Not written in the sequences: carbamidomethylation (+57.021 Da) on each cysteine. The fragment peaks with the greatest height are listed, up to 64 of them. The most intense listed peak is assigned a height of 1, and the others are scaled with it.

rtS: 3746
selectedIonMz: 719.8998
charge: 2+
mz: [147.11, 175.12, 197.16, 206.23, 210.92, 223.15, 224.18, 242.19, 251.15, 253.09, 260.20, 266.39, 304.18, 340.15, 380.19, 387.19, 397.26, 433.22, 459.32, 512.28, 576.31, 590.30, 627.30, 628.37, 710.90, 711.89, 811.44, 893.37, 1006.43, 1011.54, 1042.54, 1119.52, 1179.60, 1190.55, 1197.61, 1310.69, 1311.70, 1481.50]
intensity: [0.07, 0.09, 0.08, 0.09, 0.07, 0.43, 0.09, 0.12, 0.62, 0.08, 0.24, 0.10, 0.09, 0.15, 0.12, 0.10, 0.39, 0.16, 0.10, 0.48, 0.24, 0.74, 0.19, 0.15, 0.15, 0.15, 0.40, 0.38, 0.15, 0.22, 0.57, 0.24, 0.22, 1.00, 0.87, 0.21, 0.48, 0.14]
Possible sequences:
1) KLGESIAIDDHIK - 0.99
Mods: none
Calculated monoisotopic mass: 1437.7827 Da
Precursor error: +1.6 ppm
Source protein: Translational regulator CsrA (csrA, A0A1Z3NBQ1)
Order not fixed by the main ion series: G3-E4, S5-I6, A7-I8
Interpreted peaks:
ion	m/z
y1	147.11
int(HI-CO)	223.15
b2-H2O	224.18
b2	242.19
int(HI)	251.15
int(DH)	253.09
y2	260.20
int(LGES)	387.19
y3	397.26
y4	512.28
b11++	590.30
y5	627.30
b6	628.37
precursor-H2O++	710.90
y7	811.44
y9	1011.54
b10	1042.54
b11	1179.60
y11	1197.61
y12	1310.69

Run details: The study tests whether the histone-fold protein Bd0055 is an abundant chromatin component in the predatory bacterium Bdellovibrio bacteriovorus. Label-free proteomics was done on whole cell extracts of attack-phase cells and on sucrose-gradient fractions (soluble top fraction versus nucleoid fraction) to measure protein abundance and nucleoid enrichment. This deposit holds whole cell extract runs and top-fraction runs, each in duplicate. The protein sample was treated with trypsin for digestion. Acquired with HCD fragmentation.